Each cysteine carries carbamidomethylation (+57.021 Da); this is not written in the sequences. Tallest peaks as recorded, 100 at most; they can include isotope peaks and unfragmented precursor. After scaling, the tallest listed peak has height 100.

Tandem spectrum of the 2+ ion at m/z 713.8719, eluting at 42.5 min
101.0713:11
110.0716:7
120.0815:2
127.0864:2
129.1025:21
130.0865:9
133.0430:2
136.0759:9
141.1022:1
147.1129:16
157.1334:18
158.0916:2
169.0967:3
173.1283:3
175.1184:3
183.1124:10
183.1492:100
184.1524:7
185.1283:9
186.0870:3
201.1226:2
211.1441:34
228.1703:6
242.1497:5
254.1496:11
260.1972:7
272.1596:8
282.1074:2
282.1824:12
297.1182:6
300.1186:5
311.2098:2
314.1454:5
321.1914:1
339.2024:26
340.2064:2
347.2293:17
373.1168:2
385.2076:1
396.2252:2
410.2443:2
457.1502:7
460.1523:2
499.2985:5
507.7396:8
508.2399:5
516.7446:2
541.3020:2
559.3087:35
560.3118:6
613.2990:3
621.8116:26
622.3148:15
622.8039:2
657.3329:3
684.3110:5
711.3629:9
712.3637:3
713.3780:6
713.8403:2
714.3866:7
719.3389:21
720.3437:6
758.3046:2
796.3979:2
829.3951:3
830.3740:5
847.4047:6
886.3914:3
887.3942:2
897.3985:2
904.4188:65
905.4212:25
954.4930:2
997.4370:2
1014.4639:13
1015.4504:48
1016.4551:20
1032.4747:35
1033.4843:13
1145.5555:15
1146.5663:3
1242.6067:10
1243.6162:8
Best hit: LAPIQGQCPDSLK
Estimated confidence: confident, 99%
PTMs: only the fixed ones | Precursor error: +0.5 ppm | Explained intensity: 87% | Backbone bonds with an ion: 11 of 12 | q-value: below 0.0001 | Taxon: Dreissena polymorpha | Observed mass: 1425.729 Da
Labelled peaks: immonium Q = 101.07 | y1-H2O = 129.10 | y1-NH3 = 130.09 | immonium C(cam) = 133.04 | internal-AP-CO = 141.10 | y1 = 147.11 | a2 = 157.13 | internal-QG-CO = 158.09 | internal-AP = 169.10 | internal-SL-CO = 173.13 | internal-SL-H2O = 183.11 | internal-PI-CO = 183.15 | internal-PI-CO M+1 = 184.15 | b2 = 185.13 | internal-QG = 186.09 | internal-SL = 201.12 | internal-PI = 211.14 | internal-IQ = 242.15 | y2 = 260.20 | internal-PDS-H2O = 282.11 | b3 = 282.18 | internal-PDS = 300.12 | internal-QGQ = 314.15 | internal-PIQ = 339.20 | internal-PIQ M+1 = 340.21 | y3 = 347.23 | internal-CPD = 373.12 | internal-PIQG = 396.23 | internal-CPDS = 460.15 | y9-H2O(2+) = 507.74 | y9-H2O(2+) M+1 = 508.24 | y9(2+) = 516.74 | y5-H2O = 541.30 | y5 = 559.31 | y5 M+1 = 560.31 | y11-NH3(2+) = 613.30 | y11(2+) = 621.81 | y11(2+) M+1 = 622.31 | y12(2+) = 657.33 | internal-PIQGQC = 684.31 | y6 = 719.34 | y6 M+1 = 720.34 | y7-H2O = 829.40 | y7-NH3 = 830.37 | y7 = 847.40 | y8 = 904.42 | y8 M+1 = 905.42 | y9-H2O = 1014.46 | y9-NH3 = 1015.45 | y9-NH3 M+1 = 1016.46 | y9 = 1032.47 | y9 M+1 = 1033.48 | y10 = 1145.56 | y10 M+1 = 1146.57 | y11 = 1242.61 | y11 M+1 = 1243.62

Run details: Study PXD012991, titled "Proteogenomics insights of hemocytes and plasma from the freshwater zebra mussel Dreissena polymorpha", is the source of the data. Sample origin: Dreissena polymorpha. For digestion, trypsin was used. For these measurements the instrument was Q Exactive.